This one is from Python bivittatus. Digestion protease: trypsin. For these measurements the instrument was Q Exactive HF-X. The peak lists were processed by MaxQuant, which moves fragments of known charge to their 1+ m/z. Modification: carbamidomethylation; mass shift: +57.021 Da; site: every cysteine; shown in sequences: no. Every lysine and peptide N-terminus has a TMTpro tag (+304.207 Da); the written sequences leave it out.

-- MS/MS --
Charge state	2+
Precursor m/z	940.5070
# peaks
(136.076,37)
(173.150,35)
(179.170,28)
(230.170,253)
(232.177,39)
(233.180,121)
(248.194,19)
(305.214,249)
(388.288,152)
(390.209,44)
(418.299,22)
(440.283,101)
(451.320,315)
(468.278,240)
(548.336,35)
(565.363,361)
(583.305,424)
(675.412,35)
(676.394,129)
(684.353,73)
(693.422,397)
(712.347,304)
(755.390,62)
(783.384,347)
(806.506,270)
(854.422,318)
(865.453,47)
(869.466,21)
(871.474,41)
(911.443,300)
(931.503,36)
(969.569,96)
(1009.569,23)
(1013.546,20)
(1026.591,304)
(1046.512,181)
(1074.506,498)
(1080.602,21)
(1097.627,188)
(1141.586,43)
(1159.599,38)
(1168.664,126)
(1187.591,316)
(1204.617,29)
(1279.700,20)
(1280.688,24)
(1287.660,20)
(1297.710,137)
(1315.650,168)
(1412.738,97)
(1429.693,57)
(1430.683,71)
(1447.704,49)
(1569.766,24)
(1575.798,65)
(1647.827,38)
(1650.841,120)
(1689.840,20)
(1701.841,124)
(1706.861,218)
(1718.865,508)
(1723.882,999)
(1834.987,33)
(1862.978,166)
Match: YDEAAGYIQNK (confidence 99%)
Chemical formula: C72[13C]14H132N16[15N]4O26
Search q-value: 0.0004
Precursor neutral mass: 1878.999 Da
Order not shown by the fragments: none
What each peak is:
136.076  imm. Y
305.214  intact tag
440.283  a1
451.320  y1
468.278  b1
548.336  y2-NH3
565.363  y2
583.305  b2
675.412  y3-H2O
676.394  y3-NH3
684.353  a3
693.422  y3
712.347  b3
755.390  a4
783.384  b4
806.506  y4
854.422  b5
911.443  b6
931.503  precursor-H2O 2+
969.569  y5
1009.569  y6-NH3
1026.591  y6
1046.512  a7
1074.506  b7
1080.602  y7-NH3
1097.627  y7
1159.599  a8
1168.664  y8
1187.591  b8
1279.700  y9-H2O
1280.688  y9-NH3
1287.660  a9
1297.710  y9
1315.650  b9
1412.738  y10
1429.693  b10